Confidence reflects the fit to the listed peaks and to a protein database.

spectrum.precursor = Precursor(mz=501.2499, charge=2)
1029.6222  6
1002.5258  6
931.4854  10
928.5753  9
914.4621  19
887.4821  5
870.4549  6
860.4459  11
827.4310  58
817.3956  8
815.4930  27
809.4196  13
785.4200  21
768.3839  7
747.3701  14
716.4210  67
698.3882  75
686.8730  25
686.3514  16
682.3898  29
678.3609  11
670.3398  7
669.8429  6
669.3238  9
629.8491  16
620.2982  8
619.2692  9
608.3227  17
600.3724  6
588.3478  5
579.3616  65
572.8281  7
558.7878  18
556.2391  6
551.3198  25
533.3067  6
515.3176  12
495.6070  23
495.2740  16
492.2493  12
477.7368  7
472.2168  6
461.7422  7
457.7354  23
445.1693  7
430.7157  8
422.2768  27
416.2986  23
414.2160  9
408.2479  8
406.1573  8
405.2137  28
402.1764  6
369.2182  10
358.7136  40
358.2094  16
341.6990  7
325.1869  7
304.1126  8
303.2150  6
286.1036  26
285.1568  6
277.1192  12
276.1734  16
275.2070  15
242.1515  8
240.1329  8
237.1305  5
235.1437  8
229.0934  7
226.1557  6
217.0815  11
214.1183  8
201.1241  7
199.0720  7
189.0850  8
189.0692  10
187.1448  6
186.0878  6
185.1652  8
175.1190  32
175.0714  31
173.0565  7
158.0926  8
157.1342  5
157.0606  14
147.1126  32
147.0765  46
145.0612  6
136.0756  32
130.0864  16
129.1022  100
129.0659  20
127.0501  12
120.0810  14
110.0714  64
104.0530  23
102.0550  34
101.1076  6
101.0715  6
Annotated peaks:
  147.1126 y1
  275.2070 y2
  422.2768 y3
  551.3198 y4
  698.3882 y5
  827.4310 y6
  414.2160 y6(2+)
  914.4621 y7
  457.7354 y7(2+)
  175.0714 b2
  304.1126 b3
  129.1022 y1-H2O
  130.0864 y1-NH3
  533.3067 y4-H2O
  809.4196 y6-H2O
  405.2137 y6-H2O(2+)
  157.0606 b2-H2O
  286.1036 b3-H2O
  147.0765 a2
  492.2493 parent-H2O(2+)
  101.1076 imm(K)
  102.0550 imm(E)
  120.0810 imm(F)
ID: SSEFEFKK
Confidence: 99%
Elemental formula: C46H68N10O15
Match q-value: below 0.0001

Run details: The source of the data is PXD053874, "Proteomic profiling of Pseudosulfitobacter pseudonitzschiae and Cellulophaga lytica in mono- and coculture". The study covers Cellulophaga lytica and Pseudosulfitobacter pseudonitzschiae. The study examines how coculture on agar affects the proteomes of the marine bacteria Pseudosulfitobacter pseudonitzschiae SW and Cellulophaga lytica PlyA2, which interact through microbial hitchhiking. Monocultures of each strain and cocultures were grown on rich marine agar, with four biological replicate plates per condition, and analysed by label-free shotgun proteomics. Recorded for this sample: material: cells from agar colonies; medium: RMAR agar (1.2% agar). Proteins were proteolysed with trypsin. Fragmentation: HCD; instrument: Orbitrap Exploris 480.